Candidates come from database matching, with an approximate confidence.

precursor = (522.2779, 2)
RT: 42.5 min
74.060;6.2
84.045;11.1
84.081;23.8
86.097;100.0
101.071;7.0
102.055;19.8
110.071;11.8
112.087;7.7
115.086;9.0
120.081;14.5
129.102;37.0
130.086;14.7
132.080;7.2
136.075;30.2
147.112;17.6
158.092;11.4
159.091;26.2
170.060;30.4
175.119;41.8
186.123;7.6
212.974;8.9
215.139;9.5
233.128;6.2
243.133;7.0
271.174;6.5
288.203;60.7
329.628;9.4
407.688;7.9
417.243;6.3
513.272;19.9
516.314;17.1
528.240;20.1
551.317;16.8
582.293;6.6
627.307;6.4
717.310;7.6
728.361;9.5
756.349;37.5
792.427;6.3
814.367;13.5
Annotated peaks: 86.097 immonium L/I | 288.203 y2 | 175.119 y1 | 756.349 b6 | 528.240 b4 | 513.272 parent-18^2 | 102.055 immonium E | 516.314 y4 | 158.092 y1-17 | 84.045 immonium E-18 | 215.139 int(EL-28) | 728.361 y6-18 | 112.087 immonium R-17 | 243.133 int(EL) | 271.174 y2-17 | 627.307 b5 | 417.243 y3
Candidates: {"[Formyl]-LRDDVELR": "75%"}
Precursor neutral mass: 1042.541 Da

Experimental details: The analysed material came from Bos taurus. Sample details: strain: German Holstein; material: kidney cortex and medulla; medium: total mixed ration, 15% crude protein. Digested with trypsin. Spectrometer: Q Exactive HF.